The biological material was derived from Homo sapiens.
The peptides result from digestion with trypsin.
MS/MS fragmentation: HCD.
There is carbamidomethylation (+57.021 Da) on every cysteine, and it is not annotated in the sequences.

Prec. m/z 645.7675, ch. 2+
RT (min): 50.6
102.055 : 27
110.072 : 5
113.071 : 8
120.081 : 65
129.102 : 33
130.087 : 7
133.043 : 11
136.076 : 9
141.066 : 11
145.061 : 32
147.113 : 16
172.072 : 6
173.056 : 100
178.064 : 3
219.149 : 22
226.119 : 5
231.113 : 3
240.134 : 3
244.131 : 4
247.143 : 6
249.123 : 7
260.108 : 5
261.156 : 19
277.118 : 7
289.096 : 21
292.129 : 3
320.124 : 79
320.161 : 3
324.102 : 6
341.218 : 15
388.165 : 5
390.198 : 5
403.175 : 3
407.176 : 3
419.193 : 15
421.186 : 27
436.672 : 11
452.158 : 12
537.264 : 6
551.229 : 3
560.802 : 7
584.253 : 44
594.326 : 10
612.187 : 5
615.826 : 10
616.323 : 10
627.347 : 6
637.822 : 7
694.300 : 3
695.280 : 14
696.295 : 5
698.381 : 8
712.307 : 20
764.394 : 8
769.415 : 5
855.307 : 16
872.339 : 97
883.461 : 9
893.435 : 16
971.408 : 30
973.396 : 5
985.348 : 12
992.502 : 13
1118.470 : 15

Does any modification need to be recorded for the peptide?
Yes, it is modified: carbamylation on the N-terminus.

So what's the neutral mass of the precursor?
That works out to 1289.520 Da: (m/z − 1.00728) × 2.

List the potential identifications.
{"[+43.0058]-EFVCQYCNK": "99%"}

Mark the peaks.
102.055 = E immonium; 120.081 = F immonium; 129.102 = y1-H2O; 130.087 = y1-NH3; 133.043 = C(cam) immonium; 136.076 = Y immonium; 145.061 = a1; 147.113 = y1; 173.056 = b1; 219.149 = internal-FV-CO; 244.131 = y2-NH3; 247.143 = internal-FV; 260.108 = internal-VC; 261.156 = y2; 289.096 = internal-CQ; 292.129 = a2; 320.124 = b2; 324.102 = internal-YC; 388.165 = internal-VCQ; 403.175 = y3-H2O; 407.176 = internal-FVC; 419.193 = b3; 421.186 = y3; 436.672 = y6^2; 452.158 = internal-CQY; 551.229 = y8-NH3^2; 584.253 = y4; 612.187 = internal-CQYC; 695.280 = y5-NH3; 712.307 = y5; 855.307 = y6-NH3; 872.339 = y6; 971.408 = y7; 1118.470 = y8

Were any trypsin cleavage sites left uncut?
No site was missed.

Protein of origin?
Zinc finger and BTB domain-containing protein 38 (ZBTB38, Q8NAP3), residues 1065 to 1073.

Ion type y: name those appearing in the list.
y1, y2, y3, y4, y5, y6, y7 and y8.

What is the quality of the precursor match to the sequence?
Expected m/z 645.7657; deviation +2.8 ppm.